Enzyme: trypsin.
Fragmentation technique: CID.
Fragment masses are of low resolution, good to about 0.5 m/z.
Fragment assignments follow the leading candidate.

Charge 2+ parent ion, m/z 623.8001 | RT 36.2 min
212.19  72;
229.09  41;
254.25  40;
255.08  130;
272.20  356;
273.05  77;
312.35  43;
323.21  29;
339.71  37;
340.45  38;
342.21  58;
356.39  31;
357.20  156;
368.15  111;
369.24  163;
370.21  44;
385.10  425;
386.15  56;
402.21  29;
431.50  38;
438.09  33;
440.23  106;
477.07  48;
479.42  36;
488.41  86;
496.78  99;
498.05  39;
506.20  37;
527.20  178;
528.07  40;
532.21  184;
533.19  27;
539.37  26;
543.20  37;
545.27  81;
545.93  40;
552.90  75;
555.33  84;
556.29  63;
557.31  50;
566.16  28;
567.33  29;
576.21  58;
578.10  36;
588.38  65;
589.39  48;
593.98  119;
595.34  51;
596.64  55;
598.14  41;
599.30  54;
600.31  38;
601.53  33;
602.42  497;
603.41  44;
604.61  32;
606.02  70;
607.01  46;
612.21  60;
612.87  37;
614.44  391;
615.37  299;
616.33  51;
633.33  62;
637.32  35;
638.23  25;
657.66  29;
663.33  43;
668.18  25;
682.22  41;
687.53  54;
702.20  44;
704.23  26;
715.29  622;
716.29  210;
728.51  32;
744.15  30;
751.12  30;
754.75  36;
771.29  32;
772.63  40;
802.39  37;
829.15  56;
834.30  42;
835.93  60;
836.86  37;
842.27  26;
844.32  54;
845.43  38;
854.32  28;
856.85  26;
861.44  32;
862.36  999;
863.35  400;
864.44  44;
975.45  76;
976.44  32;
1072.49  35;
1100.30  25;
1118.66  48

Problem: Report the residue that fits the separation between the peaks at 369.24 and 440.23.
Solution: Observed difference: 70.99. Matching residue: alanine (A). Residue mass: 71.04.

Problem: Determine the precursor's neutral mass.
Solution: It is 1245.586 Da, since (m/z − 1.00728) × 2 gives that value.

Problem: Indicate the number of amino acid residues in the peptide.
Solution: Number of residues: 11.

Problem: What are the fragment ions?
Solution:
- 369.24: y3+
- 440.23: y4+
- 527.20: y5+
- 715.29: y7+
- 862.36: y8+
- 975.45: y9+
- 488.41: y9++
- 545.27: y10++
- 272.20: b2+
- 385.10: b3+
- 532.21: b4+
- 633.33: b5+
- 844.32: y8-H2O+
- 368.15: b3-NH3+
- 357.20: a3+
- 255.08: b2-NH3+ or y5-H2O++
- 370.21: y3+ isotope
- 386.15: b3+ isotope
- 528.07: y5+ isotope
- 533.19: b4+ isotope
- 716.29: y7+ isotope
- 863.35: y8+ isotope
- 976.44: y9+ isotope

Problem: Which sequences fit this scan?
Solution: (carb)-NNLFTSSAGHR
Posterior probability: 85%

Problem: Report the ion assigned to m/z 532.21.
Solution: Identity of m/z 532.21: b4+ - the first 4 residues (NNLF), charge 1+.

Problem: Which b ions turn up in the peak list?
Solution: b2, b3, b4 and b5.

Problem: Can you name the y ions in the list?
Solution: y3, y4, y5, y7, y8, y9 and y10.

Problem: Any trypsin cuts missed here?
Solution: It has none.